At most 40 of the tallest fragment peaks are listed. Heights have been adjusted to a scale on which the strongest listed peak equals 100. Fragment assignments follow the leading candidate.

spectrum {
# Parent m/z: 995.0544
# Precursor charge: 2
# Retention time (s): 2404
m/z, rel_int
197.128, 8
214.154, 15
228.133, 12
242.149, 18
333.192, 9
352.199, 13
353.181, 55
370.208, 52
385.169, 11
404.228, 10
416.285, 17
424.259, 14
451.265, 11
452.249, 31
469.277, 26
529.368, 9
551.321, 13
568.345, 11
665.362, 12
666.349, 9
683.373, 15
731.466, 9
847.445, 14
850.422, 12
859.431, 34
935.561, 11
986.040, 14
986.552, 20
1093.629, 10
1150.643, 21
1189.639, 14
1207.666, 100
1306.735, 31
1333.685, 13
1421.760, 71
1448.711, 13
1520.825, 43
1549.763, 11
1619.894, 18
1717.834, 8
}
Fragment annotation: {"y13": 1207.67, "y15": 1421.76, "b3-NH3": 353.18, "b3": 370.21, "y16": 1520.83, "y14": 1306.74, "b4-NH3": 452.25, "b4": 469.28, "y12": 1150.64, "precursor-NH3++": 986.55, "y17": 1619.89, "b2": 242.15, "y4": 416.29, "a2": 214.15, "b6": 683.37, "precursor-H2O++": 986.04, "y13-H2O": 1189.64, "b3-H2O": 352.20, "b5-NH3": 551.32, "b6-H2O": 665.36, "int(QV)": 228.13, "y9": 935.56, "b4-H2O": 451.27, "b5": 568.35, "y11": 1093.63, "y7": 731.47, "b6-NH3": 666.35, "y5": 529.37}
Best candidate: QLQVVDVGGGTGFTTLGIVK, probability 99%
Modifications: none
Theoretical neutral mass: 1988.0942 Da
Precursor mass error: +0.0 ppm
Matched intensity: 81%
Bond coverage: 12 of 19
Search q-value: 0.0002
Residues whose order the peaks leave open: Q1-L2, G10-T11, G12-F13, G17-K20

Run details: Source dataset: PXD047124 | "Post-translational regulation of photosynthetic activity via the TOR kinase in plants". This one is from Nicotiana benthamiana. Recorded for this sample: material: leaf; treatment: biotin labelling; time: 30 min; extract: streptavidin enrichment of biotinylated proteins. Digestion was done with trypsin. The fragmentation method was HCD, and the measurements were made on Q Exactive.